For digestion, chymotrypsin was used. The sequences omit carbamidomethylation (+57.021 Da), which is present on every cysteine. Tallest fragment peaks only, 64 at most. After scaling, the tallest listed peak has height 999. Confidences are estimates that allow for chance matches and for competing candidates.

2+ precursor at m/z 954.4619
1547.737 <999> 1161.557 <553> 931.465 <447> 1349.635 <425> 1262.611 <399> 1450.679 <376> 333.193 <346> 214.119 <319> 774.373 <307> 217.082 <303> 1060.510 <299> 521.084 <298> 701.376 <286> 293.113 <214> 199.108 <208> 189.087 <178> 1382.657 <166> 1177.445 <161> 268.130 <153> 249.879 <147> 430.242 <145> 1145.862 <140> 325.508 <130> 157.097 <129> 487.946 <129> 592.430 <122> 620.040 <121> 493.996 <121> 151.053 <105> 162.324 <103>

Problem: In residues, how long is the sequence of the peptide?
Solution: The peptide is 17 residues long.

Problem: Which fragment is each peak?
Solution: y5 at 701.376 | y7 +TE at 931.465 | y8 +E at 1060.510 | y9 +T at 1161.557 | y10 +T at 1262.611 | y11 +S at 1349.635 | y12 +T at 1450.679 | y13 +P at 1547.737 | y13^2+ at 774.373 | b2 +VG at 157.097 | b3 +G at 214.119 | internal TS at 189.087 | internal PT at 199.108

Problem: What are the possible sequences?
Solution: VGGFPTSTTETELREHF
How sure: 99%